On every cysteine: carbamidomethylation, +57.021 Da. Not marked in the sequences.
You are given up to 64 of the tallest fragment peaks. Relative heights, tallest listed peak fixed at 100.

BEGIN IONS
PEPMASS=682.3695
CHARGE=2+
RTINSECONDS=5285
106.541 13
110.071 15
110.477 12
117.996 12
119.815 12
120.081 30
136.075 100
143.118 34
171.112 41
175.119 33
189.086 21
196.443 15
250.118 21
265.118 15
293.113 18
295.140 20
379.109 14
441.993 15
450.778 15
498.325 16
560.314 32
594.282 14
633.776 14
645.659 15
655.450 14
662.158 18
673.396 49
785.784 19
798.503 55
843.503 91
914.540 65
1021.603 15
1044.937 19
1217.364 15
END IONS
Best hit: ATNYAGILSQGLR 0.90
Calculated mass: 1362.7256 Da | Precursor mass error: -0.8 ppm | Matched intensity: 49% | Bonds covered: 5 of 12 | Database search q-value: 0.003 | Protein match: Poly [ADP-ribose] polymerase (PARP1, A0A671XE96) | Position in protein: 866-878 | Protein's organism: Sparus aurata | Order not fixed by the main ion series: A1-Y4, G6-I7, S9-L12
Fragment ions: Imm-Y = 136.075, internal GI-CO = 143.118, internal GI = 171.112, y1+ = 175.119, y5+ = 560.314, y6+ = 673.396, y8+ = 843.503, y9+ = 914.540

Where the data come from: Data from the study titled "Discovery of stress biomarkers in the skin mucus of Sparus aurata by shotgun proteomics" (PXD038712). Derived from Sparus aurata. Recorded for this sample: material: skin mucus; treatment: hypoxia. Digestion enzyme: trypsin. The experiment used Q Exactive as its mass spectrometer.